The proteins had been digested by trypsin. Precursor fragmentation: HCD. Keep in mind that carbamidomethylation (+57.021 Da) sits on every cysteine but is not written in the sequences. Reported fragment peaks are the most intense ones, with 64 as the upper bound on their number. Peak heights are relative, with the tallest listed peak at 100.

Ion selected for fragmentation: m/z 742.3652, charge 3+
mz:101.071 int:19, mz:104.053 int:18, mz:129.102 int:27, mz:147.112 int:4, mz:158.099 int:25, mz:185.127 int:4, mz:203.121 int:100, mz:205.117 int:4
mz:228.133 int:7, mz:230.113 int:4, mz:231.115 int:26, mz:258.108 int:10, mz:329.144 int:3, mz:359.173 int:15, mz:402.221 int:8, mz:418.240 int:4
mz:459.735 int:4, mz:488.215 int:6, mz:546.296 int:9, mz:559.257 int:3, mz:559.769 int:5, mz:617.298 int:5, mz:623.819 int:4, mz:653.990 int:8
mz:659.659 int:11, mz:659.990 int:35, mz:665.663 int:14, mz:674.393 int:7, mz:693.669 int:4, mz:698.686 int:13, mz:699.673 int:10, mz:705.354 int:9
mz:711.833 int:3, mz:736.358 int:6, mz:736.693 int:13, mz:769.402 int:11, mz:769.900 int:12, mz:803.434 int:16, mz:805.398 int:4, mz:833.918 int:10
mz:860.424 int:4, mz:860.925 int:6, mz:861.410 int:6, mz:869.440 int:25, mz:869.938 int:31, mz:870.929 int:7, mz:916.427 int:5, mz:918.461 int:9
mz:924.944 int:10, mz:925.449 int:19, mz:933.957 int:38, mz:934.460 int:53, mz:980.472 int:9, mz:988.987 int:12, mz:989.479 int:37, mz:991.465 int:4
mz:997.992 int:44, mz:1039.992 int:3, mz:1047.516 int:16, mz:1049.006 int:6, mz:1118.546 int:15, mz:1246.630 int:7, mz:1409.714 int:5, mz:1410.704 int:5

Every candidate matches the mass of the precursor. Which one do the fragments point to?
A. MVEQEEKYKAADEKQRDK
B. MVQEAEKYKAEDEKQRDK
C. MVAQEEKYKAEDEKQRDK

Choice B, MVQEAEKYKAEDEKQRDK. The matched b and y ions number 15 for A, 26 for B and 22 for C.

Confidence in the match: secure, 99%
What each peak is: {"immonium Q": 101.07, "immonium M": 104.05, "y1-18": 129.10, "y1": 147.11, "a2": 203.12, "int VQ": 228.13, "int QE-28": 230.11, "b2": 231.12, "int QE": 258.11, "int QEA": 329.14, "b3": 359.17, "y6^2": 402.22, "y3": 418.24, "y7^2": 459.74, "b4": 488.22, "y4": 546.30, "b5": 559.26, "y9^2": 559.77, "y10^2": 623.82, "y16^3": 665.66, "y5": 674.39, "y17^3": 698.69, "y11^2": 705.35, "b12^2": 711.83, "prec-18^3": 736.36, "prec-17^3": 736.69, "y12^2": 769.40, "y12^2 iso1": 769.90, "y6": 803.43, "y13^2": 833.92, "y14-18^2": 860.42, "y14-17^2": 860.93, "y14^2": 869.44, "y14^2 iso1": 869.94, "y7": 918.46, "y15-18^2": 924.94, "y15-17^2": 925.45, "y15^2": 933.96, "y15^2 iso1": 934.46, "y16-18^2": 988.99, "y16-17^2": 989.48, "y16^2": 997.99, "b17^2": 1039.99, "y8": 1047.52, "y9": 1118.55, "y10": 1246.63, "y11": 1409.71}